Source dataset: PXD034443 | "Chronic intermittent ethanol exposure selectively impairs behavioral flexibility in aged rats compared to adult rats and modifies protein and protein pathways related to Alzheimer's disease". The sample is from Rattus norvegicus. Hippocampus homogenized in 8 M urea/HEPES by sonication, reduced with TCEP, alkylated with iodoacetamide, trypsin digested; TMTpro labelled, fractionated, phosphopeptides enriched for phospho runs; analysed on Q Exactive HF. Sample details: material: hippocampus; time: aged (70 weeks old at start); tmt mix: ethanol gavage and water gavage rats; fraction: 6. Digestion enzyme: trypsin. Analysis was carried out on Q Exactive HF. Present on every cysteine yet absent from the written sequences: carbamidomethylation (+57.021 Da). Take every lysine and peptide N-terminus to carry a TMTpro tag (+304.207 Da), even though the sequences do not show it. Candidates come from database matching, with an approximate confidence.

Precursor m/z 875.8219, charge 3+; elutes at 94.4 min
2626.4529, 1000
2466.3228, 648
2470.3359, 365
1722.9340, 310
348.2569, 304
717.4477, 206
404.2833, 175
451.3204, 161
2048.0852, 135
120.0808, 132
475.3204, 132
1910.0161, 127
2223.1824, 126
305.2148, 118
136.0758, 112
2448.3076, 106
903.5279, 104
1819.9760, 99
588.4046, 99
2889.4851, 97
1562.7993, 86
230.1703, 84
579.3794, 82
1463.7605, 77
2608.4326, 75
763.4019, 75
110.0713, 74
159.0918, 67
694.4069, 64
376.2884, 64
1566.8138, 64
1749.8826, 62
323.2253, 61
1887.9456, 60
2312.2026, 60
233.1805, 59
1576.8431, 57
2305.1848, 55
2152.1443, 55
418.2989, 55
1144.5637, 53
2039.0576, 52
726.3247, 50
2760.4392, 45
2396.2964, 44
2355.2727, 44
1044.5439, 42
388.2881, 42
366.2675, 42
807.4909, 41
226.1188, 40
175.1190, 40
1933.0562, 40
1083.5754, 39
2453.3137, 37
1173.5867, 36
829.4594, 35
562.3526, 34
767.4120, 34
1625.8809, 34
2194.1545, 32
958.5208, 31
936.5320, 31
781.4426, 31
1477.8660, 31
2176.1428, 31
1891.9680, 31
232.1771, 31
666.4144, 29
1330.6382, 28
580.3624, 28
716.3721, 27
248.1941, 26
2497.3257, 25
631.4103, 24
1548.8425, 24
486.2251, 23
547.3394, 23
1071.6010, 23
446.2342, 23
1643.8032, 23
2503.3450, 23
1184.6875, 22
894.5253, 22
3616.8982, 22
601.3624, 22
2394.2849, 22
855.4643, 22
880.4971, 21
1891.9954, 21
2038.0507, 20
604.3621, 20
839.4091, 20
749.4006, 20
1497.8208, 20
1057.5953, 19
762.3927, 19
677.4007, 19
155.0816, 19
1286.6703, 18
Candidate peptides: {"VAIEWPGANAQLLEIDQK plus a sodium ion in place of a proton (+21.982 Da), site not determined": "high"}
Protein's organism: Rattus norvegicus | Measured neutral mass: 2624.444 Da
Matched peaks: y13 1722.9340 | b4 717.4477 | b1 404.2833 | y1 451.3204 | b2 475.3204 | whole tag 305.2148 | b5 903.5279 | b3 588.4046 | y2 579.3794 | Imm-W 159.0918 | y3 694.4069 | a1 376.2884 | y4 807.4909 | int PGA 226.1188 | y2-NH3 562.3526 | y12 1625.8809 | y5 958.5208 | y6 1071.6010 | y7 1184.6875 | y14-NH3 1891.9954 | y15 2038.0507 | y10 1497.8208 | b7 1057.5953